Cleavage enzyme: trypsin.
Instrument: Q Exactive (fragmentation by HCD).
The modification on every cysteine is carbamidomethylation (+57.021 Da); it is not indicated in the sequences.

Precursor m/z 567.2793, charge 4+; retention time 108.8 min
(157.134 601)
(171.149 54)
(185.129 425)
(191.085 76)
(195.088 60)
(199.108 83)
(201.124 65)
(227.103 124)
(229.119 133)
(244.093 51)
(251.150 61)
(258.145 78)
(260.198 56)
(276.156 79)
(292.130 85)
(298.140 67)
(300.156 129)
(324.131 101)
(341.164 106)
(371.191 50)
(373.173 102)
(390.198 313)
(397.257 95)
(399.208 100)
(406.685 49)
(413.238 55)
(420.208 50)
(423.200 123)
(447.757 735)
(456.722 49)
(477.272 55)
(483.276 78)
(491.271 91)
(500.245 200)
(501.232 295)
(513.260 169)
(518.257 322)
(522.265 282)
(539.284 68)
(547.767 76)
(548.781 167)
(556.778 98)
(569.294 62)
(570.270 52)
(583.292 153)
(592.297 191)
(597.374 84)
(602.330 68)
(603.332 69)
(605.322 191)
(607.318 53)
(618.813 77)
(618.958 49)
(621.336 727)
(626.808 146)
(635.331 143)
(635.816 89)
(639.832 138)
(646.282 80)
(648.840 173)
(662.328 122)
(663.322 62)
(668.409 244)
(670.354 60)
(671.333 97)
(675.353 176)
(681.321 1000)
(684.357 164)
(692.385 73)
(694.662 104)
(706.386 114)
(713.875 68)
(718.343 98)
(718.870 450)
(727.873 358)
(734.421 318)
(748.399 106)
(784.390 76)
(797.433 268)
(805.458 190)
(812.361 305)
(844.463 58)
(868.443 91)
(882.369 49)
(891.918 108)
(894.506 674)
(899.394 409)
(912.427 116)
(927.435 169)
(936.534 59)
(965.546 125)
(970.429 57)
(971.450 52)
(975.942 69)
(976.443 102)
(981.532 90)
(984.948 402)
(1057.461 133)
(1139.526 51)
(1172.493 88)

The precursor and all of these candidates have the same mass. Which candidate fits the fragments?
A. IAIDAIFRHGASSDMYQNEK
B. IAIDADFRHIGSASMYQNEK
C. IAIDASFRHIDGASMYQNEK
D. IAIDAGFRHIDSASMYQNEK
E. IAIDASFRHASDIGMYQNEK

D
Looking at matched b and y ions, we get 17 for A, 21 for B, 19 for C, 25 for D and 15 for E.

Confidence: very strong
Fragment matches: 157.134 = a2, 185.129 = b2, 201.124 = ID-CO internal, 229.119 = ID internal, 244.093 = NE internal, 251.150 = HI internal, 258.145 = y2-H2O, 276.156 = y2, 292.130 = YQ internal, 300.156 = AID internal, 341.164 = y5 2+, 371.191 = AIDA internal, 373.173 = y3-NH3, 390.198 = y3, 406.685 = y6 2+, 413.238 = b4, 491.271 = b9 2+, 500.245 = y4-H2O, 501.232 = y4-NH3, 518.257 = y4, 605.322 = b11 2+, 639.832 = b12-H2O 2+, 648.840 = b12 2+, 670.354 = b7-H2O, 675.353 = b13-H2O 2+, 681.321 = y5, 684.357 = b13 2+, 694.662 = y18 3+, 718.343 = y19 3+, 718.870 = b14-H2O 2+, 727.873 = b14 2+, 784.390 = b15-H2O 2+, 812.361 = y6, 844.463 = b8, 882.369 = y7-NH3, 891.918 = y15 2+, 899.394 = y7, 927.435 = y16 2+, 970.429 = y8, 975.942 = y17-H2O 2+, 976.443 = y17-NH3 2+, 981.532 = b9, 984.948 = y17 2+, 1057.461 = y9, 1172.493 = y10
Probably mixed in: GHEVVVIAPEASIHIK (3+, m/z 566.99): 195.088 = b2, 260.198 = y2, 324.131 = b3, 397.257 = y3, 423.200 = b4, 522.265 = b5, 597.374 = y5, 621.336 = b6, 668.409 = y6, 734.421 = b7, 805.458 = b8, 894.506 = y8, 965.546 = y9